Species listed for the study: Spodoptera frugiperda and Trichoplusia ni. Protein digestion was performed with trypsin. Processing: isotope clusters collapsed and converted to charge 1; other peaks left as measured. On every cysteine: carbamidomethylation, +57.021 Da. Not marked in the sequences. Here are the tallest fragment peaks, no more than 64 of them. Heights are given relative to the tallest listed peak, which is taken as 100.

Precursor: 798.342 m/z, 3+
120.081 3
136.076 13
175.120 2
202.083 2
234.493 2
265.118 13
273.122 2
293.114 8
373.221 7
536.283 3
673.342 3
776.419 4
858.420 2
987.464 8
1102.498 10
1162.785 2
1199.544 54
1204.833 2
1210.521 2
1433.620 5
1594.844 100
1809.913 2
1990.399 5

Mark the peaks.
120.081 imm(F), 136.076 imm(Y), 175.120 y1, 202.083 internal SN, 265.118 a2, 293.114 b2, 373.221 y3, 536.283 y4, 673.342 y5, 858.420 y7, 987.464 y8, 1102.498 y9, 1199.544 y10

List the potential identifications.
YESNAMTYSFPN[Deamidated]ENAHYPTR - 98%

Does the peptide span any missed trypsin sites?
None present.

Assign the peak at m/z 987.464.
It is y8 at m/z 987.464: the last 8 residues (ENAHYPTR), charge 1+.

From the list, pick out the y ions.
y1, y3, y4, y5, y7, y8, y9 and y10.